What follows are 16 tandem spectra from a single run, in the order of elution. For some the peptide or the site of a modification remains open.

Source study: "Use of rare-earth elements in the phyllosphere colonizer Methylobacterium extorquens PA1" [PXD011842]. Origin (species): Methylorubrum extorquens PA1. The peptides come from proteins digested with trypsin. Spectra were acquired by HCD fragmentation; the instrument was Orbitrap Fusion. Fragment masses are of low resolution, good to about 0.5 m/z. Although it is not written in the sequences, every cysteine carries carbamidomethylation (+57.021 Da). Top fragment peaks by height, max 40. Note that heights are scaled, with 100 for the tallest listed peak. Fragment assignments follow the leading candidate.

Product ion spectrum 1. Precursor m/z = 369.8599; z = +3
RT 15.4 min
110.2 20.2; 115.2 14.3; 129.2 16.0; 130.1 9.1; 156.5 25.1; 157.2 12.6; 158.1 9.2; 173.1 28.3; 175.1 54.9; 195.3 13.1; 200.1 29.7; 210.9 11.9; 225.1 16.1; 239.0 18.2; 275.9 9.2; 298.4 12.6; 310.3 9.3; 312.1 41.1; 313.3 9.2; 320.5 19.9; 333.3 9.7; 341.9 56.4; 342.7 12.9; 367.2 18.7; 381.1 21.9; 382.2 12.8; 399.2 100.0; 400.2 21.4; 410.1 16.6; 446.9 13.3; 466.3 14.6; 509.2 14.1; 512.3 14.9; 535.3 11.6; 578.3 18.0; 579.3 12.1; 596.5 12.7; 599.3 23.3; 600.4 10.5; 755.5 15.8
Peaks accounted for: y1 = 175.1, y2 = 312.1, y3 = 399.2, y4 = 512.3, y5 = 599.3, y7 = 755.5, y8(2+) = 446.9, b1 = 115.2, b4 = 410.1, b5 = 509.2, y1-H2O = 157.2, b6-H2O = 578.3, immonium H = 110.2, y3 iso1 = 400.2, y5 iso1 = 600.4
Proposed sequence: [Carbamyl]-ATHGVSISHR
Assignment confidence: probable

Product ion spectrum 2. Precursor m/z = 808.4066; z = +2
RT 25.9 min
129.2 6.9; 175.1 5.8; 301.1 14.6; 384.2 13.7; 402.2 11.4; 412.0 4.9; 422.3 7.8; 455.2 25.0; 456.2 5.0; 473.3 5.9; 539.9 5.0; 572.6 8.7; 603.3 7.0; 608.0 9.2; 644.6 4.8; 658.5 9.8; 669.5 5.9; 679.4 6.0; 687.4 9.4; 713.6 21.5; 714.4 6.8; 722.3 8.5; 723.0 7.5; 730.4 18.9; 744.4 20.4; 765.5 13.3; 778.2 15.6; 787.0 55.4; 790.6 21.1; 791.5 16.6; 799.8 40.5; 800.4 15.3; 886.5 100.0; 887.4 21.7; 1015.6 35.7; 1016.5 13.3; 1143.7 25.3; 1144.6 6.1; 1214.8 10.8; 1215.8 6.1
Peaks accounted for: y1 = 175.1, y6 = 603.3, y9 = 886.5, y10 = 1015.6, y11 = 1143.7, y11(2+) = 572.6, y12 = 1214.8, y12(2+) = 608.0, y13(2+) = 658.5, y14(2+) = 722.3, b2 = 301.1, b3 = 402.2, b4 = 473.3, b6 = 730.4, y14-H2O(2+) = 713.6, b3-H2O = 384.2, b4-H2O = 455.2, p-H2O(2+) = 799.8, y9 iso1 = 887.4, y10 iso1 = 1016.5, y11 iso1 = 1144.6, y12 iso1 = 1215.8
Proposed sequence: [Carbamyl]-EQTAKEPSVAQSAAR
Assignment confidence: probable

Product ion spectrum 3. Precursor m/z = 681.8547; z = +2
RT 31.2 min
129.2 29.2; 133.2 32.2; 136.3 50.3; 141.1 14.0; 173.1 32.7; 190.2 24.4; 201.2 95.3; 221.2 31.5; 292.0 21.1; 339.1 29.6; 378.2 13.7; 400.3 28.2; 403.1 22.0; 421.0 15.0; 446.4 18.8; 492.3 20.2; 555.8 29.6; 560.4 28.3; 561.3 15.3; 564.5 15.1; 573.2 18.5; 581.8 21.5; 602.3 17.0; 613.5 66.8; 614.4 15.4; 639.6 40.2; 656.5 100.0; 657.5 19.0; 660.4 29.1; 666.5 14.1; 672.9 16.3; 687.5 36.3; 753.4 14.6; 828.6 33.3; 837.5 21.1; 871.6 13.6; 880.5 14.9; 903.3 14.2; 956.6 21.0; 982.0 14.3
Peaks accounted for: y4 = 446.4, y6 = 656.5, y8 = 871.6, b2 = 201.2, b4 = 421.0, b5 = 492.3, y1-H2O = 129.2, b4-H2O = 403.1, a2 = 173.1, p-H2O(2+) = 672.9, immonium Y = 136.3, y6 iso1 = 657.5
Proposed sequence: AEYGASQPLK[Carbamyl]GAK
Assignment confidence: uncertain
Other possibilities: AEYGASQPLKGAK[Carbamyl] [uncertain]
The doubt is over which residue is modified.

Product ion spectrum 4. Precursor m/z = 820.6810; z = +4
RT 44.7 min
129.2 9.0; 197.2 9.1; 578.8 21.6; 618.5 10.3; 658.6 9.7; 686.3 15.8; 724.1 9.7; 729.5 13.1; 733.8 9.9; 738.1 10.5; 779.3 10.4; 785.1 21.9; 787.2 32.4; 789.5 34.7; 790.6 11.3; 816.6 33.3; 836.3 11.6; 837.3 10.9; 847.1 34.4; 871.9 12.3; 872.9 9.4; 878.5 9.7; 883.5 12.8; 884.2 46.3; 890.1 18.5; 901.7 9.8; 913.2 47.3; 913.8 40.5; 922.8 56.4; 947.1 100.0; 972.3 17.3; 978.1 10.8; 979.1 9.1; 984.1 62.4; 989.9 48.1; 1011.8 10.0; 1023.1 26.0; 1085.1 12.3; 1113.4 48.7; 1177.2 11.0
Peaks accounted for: y11(2+) = 578.8, y14(2+) = 729.5, y15(2+) = 787.2, y16(2+) = 836.3, y17(2+) = 871.9, y18(2+) = 922.8, y19(2+) = 972.3, y23(2+) = 1177.2, y23(3+) = 785.1, y25(3+) = 847.1, y27(3+) = 913.2, y29(3+) = 989.9, b2-H2O = 197.2, y22(2+) or b22(2+) = 1113.4
Proposed sequence: LTVQTAQGQKGPQVTAVN[Deamidated]SVDTSTAEAAPPRR
Assignment confidence: probable

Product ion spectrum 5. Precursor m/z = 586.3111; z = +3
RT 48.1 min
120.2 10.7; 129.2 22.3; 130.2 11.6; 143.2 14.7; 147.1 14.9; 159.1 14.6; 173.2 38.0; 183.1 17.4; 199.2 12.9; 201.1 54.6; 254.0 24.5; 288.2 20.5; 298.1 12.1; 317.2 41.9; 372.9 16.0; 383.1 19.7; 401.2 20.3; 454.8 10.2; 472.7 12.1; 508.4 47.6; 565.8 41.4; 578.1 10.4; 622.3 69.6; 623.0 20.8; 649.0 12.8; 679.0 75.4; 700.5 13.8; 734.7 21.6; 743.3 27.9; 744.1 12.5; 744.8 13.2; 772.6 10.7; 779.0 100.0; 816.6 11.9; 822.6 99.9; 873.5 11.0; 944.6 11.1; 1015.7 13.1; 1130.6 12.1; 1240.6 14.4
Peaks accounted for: y1 = 147.1, y3 = 317.2, y3(2+) = 159.1, y8 = 873.5, y9 = 944.6, y9(2+) = 472.7, y10 = 1015.7, y10(2+) = 508.4, y11 = 1130.6, y11(2+) = 565.8, y12(2+) = 622.3, y13(2+) = 679.0, y14(2+) = 743.3, y15(2+) = 779.0, y16(2+) = 822.6, b2 = 201.1, b4 = 401.2, y1-H2O = 129.2, b2-H2O = 183.1, b3-H2O = 254.0, b4-H2O = 383.1, a2 = 173.2
Proposed sequence: LSAELLDAANNRGN[Deamidated]AVK
Assignment confidence: favoured
Other possibilities: LSAELLDAANN[Deamidated]RGNAVK [outside chance]; LSAELLDAAN[Deamidated]NRGNAVK [outside chance]
The doubt is over which residue is modified.

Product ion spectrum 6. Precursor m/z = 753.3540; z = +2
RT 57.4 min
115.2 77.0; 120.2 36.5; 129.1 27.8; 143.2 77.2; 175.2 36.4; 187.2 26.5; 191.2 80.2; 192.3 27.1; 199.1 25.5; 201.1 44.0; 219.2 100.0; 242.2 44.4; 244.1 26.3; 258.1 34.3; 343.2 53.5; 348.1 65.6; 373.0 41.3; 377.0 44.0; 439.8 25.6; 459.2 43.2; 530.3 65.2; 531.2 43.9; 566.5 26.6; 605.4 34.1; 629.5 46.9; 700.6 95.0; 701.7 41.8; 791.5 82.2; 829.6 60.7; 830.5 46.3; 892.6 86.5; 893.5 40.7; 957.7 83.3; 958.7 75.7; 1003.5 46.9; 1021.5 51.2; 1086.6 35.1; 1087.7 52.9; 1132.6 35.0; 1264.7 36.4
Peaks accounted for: y3 = 377.0, y5 = 605.4, y7 = 791.5, y8 = 892.6, y9 = 1021.5, y11 = 1264.7, b1 = 143.2, b2 = 242.2, y1-H2O = 129.1, y10-H2O(2+) = 566.5, a1 = 115.2, y8 iso1 = 893.5
Proposed sequence: [Carbamyl]-VVDQETGEDLTEK
Assignment confidence: favoured

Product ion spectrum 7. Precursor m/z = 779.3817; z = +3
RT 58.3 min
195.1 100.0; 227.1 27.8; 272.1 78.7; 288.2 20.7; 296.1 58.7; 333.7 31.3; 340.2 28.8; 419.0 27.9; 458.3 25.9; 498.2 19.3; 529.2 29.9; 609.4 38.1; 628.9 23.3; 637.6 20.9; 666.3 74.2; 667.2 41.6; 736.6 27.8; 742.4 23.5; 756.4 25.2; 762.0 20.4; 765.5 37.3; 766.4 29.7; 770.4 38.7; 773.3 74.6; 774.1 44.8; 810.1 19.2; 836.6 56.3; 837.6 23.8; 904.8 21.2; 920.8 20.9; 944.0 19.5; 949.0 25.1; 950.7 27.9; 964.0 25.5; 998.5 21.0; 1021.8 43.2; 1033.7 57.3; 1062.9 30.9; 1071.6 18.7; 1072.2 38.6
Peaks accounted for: y2 = 272.1, y4 = 458.3, y5 = 529.2, y6 = 666.3, y6(2+) = 333.7, y7 = 765.5, y8(2+) = 419.0, y15(2+) = 810.1, y18(2+) = 964.0, y20(2+) = 1071.6, b2 = 195.1, b3 = 296.1, b5 = 498.2, b12(2+) = 637.6, b17(2+) = 904.8, y14-H2O(2+) = 736.6, b12-H2O(2+) = 628.9, p-H2O(3+) = 773.3, y6 iso1 = 667.2
Proposed sequence: GHTN[Deamidated]SYGEQGIELLAVHAGEPR
Assignment confidence: favoured
Other possibilities: GHTNSYGEQ[Deamidated]GIELLAVHAGEPR [outside chance]
The doubt is over which residue is modified.

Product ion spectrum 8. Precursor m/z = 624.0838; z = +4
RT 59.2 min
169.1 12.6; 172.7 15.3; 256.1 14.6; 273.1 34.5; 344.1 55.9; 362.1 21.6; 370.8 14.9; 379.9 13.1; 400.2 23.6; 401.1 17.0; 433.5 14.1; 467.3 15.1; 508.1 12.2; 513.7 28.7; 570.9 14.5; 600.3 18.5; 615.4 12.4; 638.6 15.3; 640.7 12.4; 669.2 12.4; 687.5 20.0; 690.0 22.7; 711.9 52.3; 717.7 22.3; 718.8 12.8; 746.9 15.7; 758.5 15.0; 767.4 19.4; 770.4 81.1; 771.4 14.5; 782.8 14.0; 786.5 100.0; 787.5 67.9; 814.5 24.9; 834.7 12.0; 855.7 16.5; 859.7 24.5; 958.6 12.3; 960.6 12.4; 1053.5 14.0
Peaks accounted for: y3 = 400.2, y6 = 687.5, y7 = 758.5, y7(2+) = 379.9, y9 = 958.6, y11(2+) = 600.3, y14(2+) = 770.4, y19(3+) = 717.7, b2 = 344.1, b14-H2O(2+) or y8 = 859.7
Proposed sequence: [Carbamyl]-NWQELIKPNKLQVTAGDDPKR
Assignment confidence: outside chance
Other possibilities: NWQELIK[Carbamyl]PNKLQVTAGDDPKR [outside chance]
The doubt is over which residue is modified.

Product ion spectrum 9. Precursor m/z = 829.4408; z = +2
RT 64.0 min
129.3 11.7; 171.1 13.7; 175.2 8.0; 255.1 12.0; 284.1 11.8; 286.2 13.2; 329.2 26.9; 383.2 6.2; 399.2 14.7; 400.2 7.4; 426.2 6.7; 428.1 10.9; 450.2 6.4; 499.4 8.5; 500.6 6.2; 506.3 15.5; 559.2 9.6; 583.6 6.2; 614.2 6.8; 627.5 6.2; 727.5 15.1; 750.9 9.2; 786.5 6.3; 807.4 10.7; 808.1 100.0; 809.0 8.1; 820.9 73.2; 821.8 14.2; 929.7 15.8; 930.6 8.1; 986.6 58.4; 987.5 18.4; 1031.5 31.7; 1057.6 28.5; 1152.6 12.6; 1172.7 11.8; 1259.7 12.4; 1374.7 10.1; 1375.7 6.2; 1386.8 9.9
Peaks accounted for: y1 = 175.2, y4 = 506.3, y9 = 1031.5, b3 = 329.2, b6 = 627.5, b11 = 1152.6, b13 = 1386.8, y2-NH3 = 255.1, b4-NH3 = 383.2
Proposed sequence: [Carbamyl]-ALTAARPELGEYAPR
Assignment confidence: outside chance

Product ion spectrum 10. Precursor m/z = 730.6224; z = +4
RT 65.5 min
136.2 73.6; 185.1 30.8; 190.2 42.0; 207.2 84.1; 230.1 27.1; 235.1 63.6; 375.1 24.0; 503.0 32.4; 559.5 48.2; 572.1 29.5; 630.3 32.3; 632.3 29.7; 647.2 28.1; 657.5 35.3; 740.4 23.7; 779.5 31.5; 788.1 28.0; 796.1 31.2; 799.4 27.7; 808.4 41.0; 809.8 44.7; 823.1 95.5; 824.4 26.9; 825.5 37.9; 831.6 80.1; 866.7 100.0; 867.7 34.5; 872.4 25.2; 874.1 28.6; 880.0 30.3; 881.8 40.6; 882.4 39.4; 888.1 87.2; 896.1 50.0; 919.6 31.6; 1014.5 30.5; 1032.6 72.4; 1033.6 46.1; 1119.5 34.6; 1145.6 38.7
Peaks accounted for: y5 = 632.3, y8 = 1014.5, y13(2+) = 796.1, y14(2+) = 831.6, y15(2+) = 888.1, y23(3+) = 872.4, y24(3+) = 896.1, b2 = 235.1, b9 = 919.6, b10 = 1032.6, b11 = 1145.6, y7-H2O = 825.5, a2 = 207.2, y16(3+) or b12(2+) = 630.3, immonium Y = 136.2, b10 iso1 = 1033.6
Proposed sequence: AYATGPDKDLLLASDFNIK[Carbamyl]NPHYGQK
Assignment confidence: outside chance

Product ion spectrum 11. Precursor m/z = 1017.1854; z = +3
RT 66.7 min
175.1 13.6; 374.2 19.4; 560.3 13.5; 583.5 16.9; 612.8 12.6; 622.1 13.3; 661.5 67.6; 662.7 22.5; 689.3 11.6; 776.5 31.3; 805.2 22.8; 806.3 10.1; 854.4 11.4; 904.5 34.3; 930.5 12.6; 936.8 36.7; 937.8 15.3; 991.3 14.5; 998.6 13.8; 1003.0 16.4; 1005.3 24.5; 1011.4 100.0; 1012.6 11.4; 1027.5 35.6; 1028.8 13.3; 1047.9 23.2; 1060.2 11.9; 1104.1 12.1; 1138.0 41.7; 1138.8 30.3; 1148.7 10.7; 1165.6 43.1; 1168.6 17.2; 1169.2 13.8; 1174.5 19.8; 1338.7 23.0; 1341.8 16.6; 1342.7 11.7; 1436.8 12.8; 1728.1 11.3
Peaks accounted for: y1 = 175.1, y3 = 374.2, y5 = 560.3, y6 = 689.3, y7 = 776.5, y8 = 904.5, y10 = 1165.6, y10(2+) = 583.5, y12(2+) = 661.5, y13 = 1436.8, y15(2+) = 805.2, y23(2+) = 1174.5, b9 = 1027.5, b12(2+) = 622.1, b13 = 1341.8, b17 = 1728.1, b26(2+) = 1338.7, y21-H2O(2+) = 1060.2, b13 iso1 = 1342.7
Proposed sequence: VLFEGRPLDGASVVATDGVNFKSEADQAR picked at isotope +1
Assignment confidence: probable

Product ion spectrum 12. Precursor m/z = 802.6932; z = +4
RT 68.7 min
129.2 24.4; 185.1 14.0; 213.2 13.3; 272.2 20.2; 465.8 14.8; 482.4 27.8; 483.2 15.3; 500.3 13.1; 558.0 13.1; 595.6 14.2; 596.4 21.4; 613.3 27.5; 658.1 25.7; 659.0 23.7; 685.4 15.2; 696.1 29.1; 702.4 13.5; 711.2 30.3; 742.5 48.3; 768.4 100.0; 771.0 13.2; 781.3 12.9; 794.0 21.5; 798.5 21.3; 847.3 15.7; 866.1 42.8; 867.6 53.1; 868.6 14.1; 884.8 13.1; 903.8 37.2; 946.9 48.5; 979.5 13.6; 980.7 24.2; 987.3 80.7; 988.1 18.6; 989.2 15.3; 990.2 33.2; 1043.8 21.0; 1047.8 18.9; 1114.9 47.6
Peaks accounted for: -
Proposed sequence: unassigned

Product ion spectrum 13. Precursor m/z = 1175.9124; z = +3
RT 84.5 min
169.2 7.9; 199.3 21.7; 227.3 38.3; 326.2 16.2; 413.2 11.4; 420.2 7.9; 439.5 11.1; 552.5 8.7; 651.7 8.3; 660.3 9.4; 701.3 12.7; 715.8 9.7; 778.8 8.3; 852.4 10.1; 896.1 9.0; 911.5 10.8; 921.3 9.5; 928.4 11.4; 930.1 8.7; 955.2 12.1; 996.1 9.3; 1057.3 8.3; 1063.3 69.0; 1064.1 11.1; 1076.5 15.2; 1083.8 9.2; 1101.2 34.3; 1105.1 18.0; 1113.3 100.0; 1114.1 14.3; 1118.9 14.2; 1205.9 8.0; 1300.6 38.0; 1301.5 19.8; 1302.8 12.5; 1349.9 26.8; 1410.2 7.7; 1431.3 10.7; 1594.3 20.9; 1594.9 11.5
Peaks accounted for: y6(2+) = 326.2, y22(2+) = 1113.3, y26(2+) = 1300.6, y27(2+) = 1349.9, y28(2+) = 1431.3, y31(3+) = 1063.3, b2 = 227.3, b5 = 552.5, y10-H2O = 1076.5, y17-H2O(2+) = 852.4, b4-NH3 = 420.2, a2 = 199.3
Proposed sequence: LLLPDLYVSESAPN[Deamidated]GHPFAHAGGSGSWIGANYAR
Assignment confidence: outside chance

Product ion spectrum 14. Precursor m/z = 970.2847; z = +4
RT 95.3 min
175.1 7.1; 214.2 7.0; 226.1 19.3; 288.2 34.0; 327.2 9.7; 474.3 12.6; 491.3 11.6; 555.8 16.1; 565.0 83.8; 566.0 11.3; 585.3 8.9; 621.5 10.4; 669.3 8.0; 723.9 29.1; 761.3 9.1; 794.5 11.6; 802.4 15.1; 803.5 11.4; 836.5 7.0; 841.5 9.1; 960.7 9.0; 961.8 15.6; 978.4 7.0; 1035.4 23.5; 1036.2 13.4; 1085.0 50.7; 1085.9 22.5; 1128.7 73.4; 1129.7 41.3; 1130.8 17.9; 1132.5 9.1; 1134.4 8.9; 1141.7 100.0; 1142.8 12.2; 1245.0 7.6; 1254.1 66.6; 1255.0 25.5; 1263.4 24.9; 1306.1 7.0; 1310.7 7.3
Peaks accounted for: y1 = 175.1, y2 = 288.2, y4 = 474.3, y8 = 802.4, y10 = 960.7, y12 = 1128.7, y12(2+) = 565.0, y13(2+) = 621.5, b6 = 585.3, b19(2+) = 978.4, b20(2+) = 1035.4, b21(2+) = 1085.0, b22(3+) = 761.3, b23(3+) = 794.5, b22-H2O(2+) or b22-NH3(2+) = 1132.5, b25-H2O(2+) or b25-NH3(2+) = 1254.1, y12 iso1 = 1129.7
Proposed sequence: VLTEAAVN[Deamidated]GKVDTLDGLKENVIVGSLIPAGTGSLAADIR
Assignment confidence: uncertain
Other possibilities: VLTEAAVNGKVDTLDGLKEN[Deamidated]VIVGSLIPAGTGSLAADIR [outside chance]
The doubt is over which residue is modified.

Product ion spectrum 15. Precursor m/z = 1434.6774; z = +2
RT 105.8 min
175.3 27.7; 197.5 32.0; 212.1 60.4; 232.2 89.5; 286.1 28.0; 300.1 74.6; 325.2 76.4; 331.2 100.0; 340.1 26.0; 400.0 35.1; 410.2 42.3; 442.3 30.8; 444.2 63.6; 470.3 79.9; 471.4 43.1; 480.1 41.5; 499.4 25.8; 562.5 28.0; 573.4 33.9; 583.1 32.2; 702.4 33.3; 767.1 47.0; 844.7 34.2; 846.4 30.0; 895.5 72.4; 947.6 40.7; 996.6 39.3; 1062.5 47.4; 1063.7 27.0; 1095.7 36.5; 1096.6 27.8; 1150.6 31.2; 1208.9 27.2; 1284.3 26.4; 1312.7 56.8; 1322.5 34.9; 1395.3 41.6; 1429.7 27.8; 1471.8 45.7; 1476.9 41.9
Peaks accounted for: y1 = 175.3, y2 = 232.2, y3 = 331.2, y4 = 444.2, y5 = 573.4, y6 = 702.4, y9 = 947.6, y10 = 1062.5, y12 = 1312.7, b3 = 300.1, b5 = 470.3, a5 = 442.3, y10 iso1 = 1063.7
Proposed sequence: ALDLGINFFDTANYYSDGTSEEIVGR picked at isotope +1
Assignment confidence: secure

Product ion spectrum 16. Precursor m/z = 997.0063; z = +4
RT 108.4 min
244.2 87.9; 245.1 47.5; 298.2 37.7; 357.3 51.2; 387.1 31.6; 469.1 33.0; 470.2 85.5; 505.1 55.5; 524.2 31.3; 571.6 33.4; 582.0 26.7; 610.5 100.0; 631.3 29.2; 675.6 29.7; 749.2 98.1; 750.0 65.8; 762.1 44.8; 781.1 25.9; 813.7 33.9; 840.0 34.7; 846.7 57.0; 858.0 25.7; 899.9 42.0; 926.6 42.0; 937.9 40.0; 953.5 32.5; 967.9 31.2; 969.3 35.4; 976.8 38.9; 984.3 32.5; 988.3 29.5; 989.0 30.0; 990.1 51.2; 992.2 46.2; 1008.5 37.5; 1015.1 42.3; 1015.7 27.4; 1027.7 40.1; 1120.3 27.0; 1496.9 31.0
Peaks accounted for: y2 = 244.2, y3 = 357.3, y4 = 470.2, y5 = 571.6, y7 = 813.7, y8 = 926.6, y9 = 1027.7, y13 = 1496.9, y13(2+) = 749.2, b5 = 524.2, b19(2+) = 840.0
Proposed sequence: LIPAELPTAEGAAATGAGSDAAM[Oxidation]EFEPNEETILETLLPK picked at isotope +1
Assignment confidence: outside chance
Other possibilities: LIPAELPTAEGASATGAGSDAAMEFEPNEETILETLLPK picked at isotope +1 [outside chance]
More than one sequence is compatible with the scan.